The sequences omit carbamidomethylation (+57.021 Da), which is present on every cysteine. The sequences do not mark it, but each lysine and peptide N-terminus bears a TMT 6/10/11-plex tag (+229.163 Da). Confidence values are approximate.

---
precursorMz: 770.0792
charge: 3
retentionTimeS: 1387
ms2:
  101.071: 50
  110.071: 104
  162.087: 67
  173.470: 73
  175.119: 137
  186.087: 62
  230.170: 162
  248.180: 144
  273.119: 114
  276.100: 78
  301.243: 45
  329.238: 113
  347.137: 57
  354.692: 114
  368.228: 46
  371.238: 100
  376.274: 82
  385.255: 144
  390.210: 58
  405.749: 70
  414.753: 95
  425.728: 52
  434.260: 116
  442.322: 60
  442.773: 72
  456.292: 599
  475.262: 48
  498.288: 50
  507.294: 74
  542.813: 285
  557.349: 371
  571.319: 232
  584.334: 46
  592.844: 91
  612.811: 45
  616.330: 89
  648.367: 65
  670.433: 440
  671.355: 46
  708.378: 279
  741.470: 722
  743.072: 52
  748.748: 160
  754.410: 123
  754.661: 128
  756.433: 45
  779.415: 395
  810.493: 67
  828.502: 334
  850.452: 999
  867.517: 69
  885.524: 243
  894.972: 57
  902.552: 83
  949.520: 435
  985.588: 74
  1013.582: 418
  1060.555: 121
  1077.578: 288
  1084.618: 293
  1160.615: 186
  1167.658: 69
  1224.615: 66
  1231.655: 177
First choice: VLDLASGQAM[Oxidation]QVAAHDAPIR (0.99)
Modifications: oxidation on M10
Formula: C96[13C]4H167N28[15N]O31S
Mass error: -2.2 ppm
Intensity explained: 81%
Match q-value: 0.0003
From protein: mRNA export factor GLE2 (GLE2, G0SEA3)
Residues: 104-123
Ion assignments: 850.45 = y8, 741.47 = b5, 456.29 = y4, 670.43 = b4, 949.52 = y9, 1013.58 = b8, 779.42 = y7, 557.35 = b3, 828.50 = b6, 1084.62 = b9, 1077.58 = y10, 708.38 = y6, 885.52 = b7, 571.32 = y5, 1160.62 = y11-64, 1231.66 = b10, 230.17 = cleaved tag, 748.75 = precursor-64(3+), 385.26 = y3, 175.12 = y1, 1060.56 = y10-17, 354.69 = y6(2+), 273.12 = SGQ internal, 329.24 = b1, 110.07 = Imm-H, 276.10 = M[Oxidation]Q internal, 985.59 = a8, 1167.66 = b10-64, 867.52 = b7-18, 810.49 = b6-18, 1224.62 = y11, 186.09 = GQ internal, 442.32 = b2, 390.21 = y7(2+), 347.14 = QAM[Oxidation] internal, 425.73 = y8(2+), 101.07 = Imm-Q, 475.26 = y9(2+), 368.23 = y3-17, 612.81 = y11(2+), 301.24 = a1

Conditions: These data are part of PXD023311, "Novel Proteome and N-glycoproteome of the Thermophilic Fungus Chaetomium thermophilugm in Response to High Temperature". The biological material was derived from Thermochaetoides thermophila. Cleavage enzyme: trypsin. For these measurements the instrument was Q Exactive Plus and fragmentation was done by HCD.